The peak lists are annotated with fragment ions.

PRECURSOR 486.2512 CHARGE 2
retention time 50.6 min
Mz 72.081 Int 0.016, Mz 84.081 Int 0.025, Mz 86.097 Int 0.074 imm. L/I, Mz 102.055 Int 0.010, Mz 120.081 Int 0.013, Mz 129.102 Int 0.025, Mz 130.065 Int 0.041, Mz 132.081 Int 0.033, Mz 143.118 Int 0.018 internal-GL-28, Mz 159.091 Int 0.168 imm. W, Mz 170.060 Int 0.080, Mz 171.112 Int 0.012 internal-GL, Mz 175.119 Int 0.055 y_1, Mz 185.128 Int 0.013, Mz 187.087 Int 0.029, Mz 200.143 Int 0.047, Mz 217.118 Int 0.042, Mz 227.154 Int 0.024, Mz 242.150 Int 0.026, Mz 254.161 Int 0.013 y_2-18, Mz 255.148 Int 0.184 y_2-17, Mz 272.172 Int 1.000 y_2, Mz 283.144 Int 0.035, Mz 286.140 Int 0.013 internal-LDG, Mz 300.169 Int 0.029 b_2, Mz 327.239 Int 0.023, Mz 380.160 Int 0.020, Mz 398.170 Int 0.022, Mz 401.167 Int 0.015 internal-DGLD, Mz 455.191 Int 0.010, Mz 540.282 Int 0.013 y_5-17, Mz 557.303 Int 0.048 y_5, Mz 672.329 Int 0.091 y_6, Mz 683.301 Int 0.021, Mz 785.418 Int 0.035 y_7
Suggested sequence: WLDGLDPR (very strong)
Modified residues: none; Precursor neutral mass: 970.488 Da

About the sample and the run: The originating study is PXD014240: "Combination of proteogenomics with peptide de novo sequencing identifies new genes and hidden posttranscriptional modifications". Sample origin: Sordaria macrospora. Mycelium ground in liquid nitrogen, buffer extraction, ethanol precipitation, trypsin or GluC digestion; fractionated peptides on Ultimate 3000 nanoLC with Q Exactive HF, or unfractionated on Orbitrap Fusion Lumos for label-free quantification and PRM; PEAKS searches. Recorded for this sample: strain: R19027 (wild type); genotype: wild type; genome: PRJNA391581; material: mycelium; time: 7 days; medium: BMM liquid medium; method: trypsin digestion, pH 8. Digest: trypsin.